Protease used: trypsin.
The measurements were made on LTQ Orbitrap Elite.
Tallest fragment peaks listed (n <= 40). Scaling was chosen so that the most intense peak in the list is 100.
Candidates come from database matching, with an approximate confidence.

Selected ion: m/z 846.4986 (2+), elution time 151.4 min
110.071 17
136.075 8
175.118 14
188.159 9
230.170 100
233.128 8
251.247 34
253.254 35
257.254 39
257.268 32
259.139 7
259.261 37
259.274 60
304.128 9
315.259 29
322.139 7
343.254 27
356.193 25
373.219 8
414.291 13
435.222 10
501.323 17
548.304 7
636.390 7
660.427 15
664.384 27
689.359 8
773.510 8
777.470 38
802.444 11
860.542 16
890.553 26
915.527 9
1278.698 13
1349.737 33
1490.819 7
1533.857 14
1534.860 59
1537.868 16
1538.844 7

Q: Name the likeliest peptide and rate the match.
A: (tmt)-IASYLLIAGTSPTR (99%)

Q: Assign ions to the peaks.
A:
- tag ion, 230.17
- b5, 777.47
- y13, 1349.74
- a1, 315.26
- b4, 664.38
- b1, 343.25
- b6, 890.55
- y3-NH3, 356.19
- b3, 501.32
- y1, 175.12
- b2, 414.29
- y12, 1278.70
- y8, 802.44
- int(ASYL), 435.22
- int(ASY-H2O), 304.13
- y9, 915.53
- immonium Y, 136.08
- y7, 689.36
- y3, 373.22
- y2-NH3, 259.14
- int(ASY), 322.14
- a4, 636.39

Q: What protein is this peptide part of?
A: Vitellogenin (MGAL_10B083961, A0A8B6F3S5), residues 645 to 658.

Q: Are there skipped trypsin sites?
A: None were missed.

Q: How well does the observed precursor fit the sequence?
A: The error is +0.3 ppm, given a calculated m/z of 846.4983.